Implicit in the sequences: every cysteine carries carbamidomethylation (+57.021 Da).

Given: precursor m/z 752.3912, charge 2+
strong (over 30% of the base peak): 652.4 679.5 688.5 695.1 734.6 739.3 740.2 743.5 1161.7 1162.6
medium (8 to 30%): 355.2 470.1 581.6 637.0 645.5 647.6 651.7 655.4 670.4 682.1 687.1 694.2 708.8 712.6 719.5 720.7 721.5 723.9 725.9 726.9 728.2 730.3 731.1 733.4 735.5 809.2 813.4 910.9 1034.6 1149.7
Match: DVKPHNVMIDHAK
Confidence in the match: high
Elemental formula: C65H106N20O19S | Calculated mass: 1502.7664 Da | Error: +1.0 ppm | Share of listed intensity explained: 45% | Bonds covered: 7 of 12 | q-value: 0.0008 | Protein match: non-specific serine/threonine protein kinase (CHLRE_14g619166v5, A0A2K3CXV1) | Protein's organism: Chlamydomonas reinhardtii | Precursor neutral mass: 1502.768 Da | Order taken from the database: P4-N6, V7-I9, H11-A12
Interpreted peaks: 743.5 parent-H2O^2, 1161.7 y10, 695.1 y12^2, 679.5 b12^2, 1162.6 y10 13C, 645.5 y11^2, 581.6 y10^2, 1149.7 b10, 1034.6 b9, 470.1 y4, 355.2 y3, 813.4 y7

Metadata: The biological source of the sample is Chlamydomonas reinhardtii. The sample: run type: fraction series; strain: UTEX 2337 (cell wall-less); material: whole cells; extract: nuclear extract (CelLytic PN kit); method: size exclusion fractionation (BioSep-SEC-s4000), Orbitrap Fusion; fraction: 27. The protease used was trypsin. Low-resolution MS/MS; allow 0.5 m/z on fragment masses.